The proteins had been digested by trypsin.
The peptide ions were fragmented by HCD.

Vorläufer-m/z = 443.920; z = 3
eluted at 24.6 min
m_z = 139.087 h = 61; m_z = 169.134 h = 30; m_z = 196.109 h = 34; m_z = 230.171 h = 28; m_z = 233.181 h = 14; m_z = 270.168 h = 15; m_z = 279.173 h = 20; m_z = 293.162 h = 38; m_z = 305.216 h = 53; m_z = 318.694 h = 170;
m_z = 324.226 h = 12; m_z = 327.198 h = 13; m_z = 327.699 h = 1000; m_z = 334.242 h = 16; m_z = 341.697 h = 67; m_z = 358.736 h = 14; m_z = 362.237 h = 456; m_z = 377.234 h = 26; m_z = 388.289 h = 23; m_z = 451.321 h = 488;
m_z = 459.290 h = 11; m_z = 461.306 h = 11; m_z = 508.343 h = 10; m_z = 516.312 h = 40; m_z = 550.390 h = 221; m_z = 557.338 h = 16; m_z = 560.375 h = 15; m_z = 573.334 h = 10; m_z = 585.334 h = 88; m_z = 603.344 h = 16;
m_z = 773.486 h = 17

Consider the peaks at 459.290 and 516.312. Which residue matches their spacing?
The gap equals 57.022 and corresponds to glycine (G), which has a residue mass of 57.021.

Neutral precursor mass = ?
1328.738 Da, calculated as (m/z − 1.00728) × 3.

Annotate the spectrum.
ion	m/z
y1 +K(tmtpro)	451.321
y2 +V	550.390
y3(2+) +P	324.226
b1 +(tmtpro)-G	362.237
b2 +P	459.290
b3 +G	516.312
y4-H3PO4(2+)	358.736
y5-H3PO4	773.486
b4-H3PO4	585.334
a1	334.242
intact tag	305.216

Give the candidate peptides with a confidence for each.
(tmtpro)-GPGS(ph)PVK(tmtpro), 99%

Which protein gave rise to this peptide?
IQ motif and SEC7 domain-containing protein 3 (Iqsec3, Q3TES0), residues 1149 to 1155; it is shared, with other genes numbering 1.

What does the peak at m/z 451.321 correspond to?
The peak at m/z 451.321 comes from y1, that is, the last residue (K), charge 1+.

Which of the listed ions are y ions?
y1, y2 and y3.

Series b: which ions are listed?
b1, b2 and b3.